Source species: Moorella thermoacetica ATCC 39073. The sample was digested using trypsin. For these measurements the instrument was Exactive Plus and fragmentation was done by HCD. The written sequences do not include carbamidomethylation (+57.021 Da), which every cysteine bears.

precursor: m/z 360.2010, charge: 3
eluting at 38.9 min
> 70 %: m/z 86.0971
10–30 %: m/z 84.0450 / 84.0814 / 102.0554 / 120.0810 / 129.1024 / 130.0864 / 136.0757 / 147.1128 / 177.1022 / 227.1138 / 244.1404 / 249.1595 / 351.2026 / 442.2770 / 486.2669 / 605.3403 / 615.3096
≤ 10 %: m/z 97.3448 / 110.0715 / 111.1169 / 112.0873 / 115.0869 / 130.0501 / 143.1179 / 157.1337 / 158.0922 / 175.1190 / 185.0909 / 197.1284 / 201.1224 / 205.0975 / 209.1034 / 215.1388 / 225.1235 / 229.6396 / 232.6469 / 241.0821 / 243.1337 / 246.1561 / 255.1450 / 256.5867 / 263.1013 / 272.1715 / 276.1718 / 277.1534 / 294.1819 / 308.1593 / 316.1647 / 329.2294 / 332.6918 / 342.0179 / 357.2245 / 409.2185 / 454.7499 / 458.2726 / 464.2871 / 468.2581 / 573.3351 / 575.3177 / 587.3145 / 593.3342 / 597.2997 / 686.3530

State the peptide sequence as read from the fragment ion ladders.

The precursor has m/z 360.2010 and charge 3+, which gives a neutral mass of 1077.581 Da.

The y-ion series, read from the C-terminus, with a start of 19.018 (water plus a proton):
y1 147.1128: +128.0950 = K
y2 294.1819: +147.0691 = F
y3 351.2026: +57.0207 = G
y4 464.2871: +113.0845 = L/I
y5 593.3342: +129.0471 = E
Spacing between the final y ion and MH+: 485.25 = unidentified residues

b series, N-terminal residue first, counted from a proton (1.007):
b2 244.1404: +243.1331 = maybe D + K, or R + S; order not shown
b3 357.2245: +113.0841 = L/I
b4 486.2669: +129.0424 = E
b5 615.3096: +129.0427 = E

These singly charged ions give only part of the sequence: [gap 243.1331]LEELGFK. L is written for L/I.

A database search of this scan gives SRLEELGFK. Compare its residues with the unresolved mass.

243.1331 = SR (calculated 243.133)
Total: 1077.582 Da calculated, 1077.581 Da from the precursor.

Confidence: 99%
Ion assignments:
y1 147.1128
y2 294.1819
y3 351.2026
y4 464.2871
y4(2+) 232.6469
y5 593.3342
b2 244.1404
b3 357.2245
b4 486.2669
b5 615.3096
b5(2+) 308.1593
y1-H2O 129.1024
y1-NH3 130.0864
y2-H2O 276.1718
y2-NH3 277.1534
y5-H2O 575.3177
b2-NH3 227.1138
b4-H2O 468.2581
b5-H2O 597.2997
a3 329.2294
a4 458.2726
a5 587.3145
internal GF-CO 177.1022
internal GF 205.0975
internal LE-CO 215.1388
internal LE-H2O 225.1235
internal LE 243.1337
immonium E-H2O 84.0450
immonium K-NH3 84.0814
immonium L/I 86.0971
immonium E 102.0554
immonium R-NH3 112.0873
immonium F 120.0810